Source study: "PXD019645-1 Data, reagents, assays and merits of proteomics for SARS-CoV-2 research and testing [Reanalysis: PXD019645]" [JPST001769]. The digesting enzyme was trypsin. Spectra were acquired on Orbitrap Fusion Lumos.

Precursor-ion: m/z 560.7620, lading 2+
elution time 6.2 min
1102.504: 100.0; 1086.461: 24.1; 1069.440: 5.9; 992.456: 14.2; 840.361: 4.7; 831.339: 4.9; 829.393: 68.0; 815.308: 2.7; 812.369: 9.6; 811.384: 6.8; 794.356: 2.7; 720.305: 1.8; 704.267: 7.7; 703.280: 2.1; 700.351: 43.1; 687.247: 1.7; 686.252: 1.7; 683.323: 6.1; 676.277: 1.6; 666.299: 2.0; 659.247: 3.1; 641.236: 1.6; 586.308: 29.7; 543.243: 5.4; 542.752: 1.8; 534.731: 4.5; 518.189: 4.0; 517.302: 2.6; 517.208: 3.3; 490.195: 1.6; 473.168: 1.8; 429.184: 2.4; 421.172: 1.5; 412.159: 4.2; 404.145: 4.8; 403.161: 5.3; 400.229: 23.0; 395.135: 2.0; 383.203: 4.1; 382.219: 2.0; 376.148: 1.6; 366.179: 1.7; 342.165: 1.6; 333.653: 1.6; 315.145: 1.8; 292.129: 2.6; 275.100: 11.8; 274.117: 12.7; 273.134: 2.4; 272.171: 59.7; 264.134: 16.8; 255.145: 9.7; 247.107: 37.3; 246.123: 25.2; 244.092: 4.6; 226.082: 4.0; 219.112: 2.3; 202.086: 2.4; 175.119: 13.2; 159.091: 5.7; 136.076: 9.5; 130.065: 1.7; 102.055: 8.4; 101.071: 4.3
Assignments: 175.12: y1 +R, 272.17: y2 +P, 400.23: y3 +Q, 586.31: y4 +W, 700.35: y5 +N, 829.39: y6 +E, 992.46: y7 +Y, 292.13: b2 +QY, 421.17: b3 +E, 255.15: y2-NH3, 382.22: y3-H2O, 383.20: y3-NH3, 683.32: y5-NH3, 342.17: y5-NH3++, 811.38: y6-H2O, 812.37: y6-NH3, 274.12: b2-H2O, 275.10: b2-NH3, 403.16: b3-H2O, 404.15: b3-NH3, 517.21: b4-H2O, 518.19: b4-NH3, 703.28: b5-H2O, 704.27: b5-NH3, 831.34: b6-H2O, 101.07: a1, 264.13: a2, 226.08: int. EN-H2O, 244.09: int. EN, 315.15: int. WQ, 429.18: int. NWQ, 102.06: imm(E), 136.08: imm(Y), 159.09: imm(W)
Top candidate: QYENWQPR [99%]
Chemical formula: C50H69N15O15 | Theoretical neutral mass: 1119.5098 Da | Precursor mass error: -0.3 ppm | Share of listed intensity explained: 62% | Cleavages seen: 7 of 7 | Neutral mass: 1119.509 Da | Residues the ladder does not order: none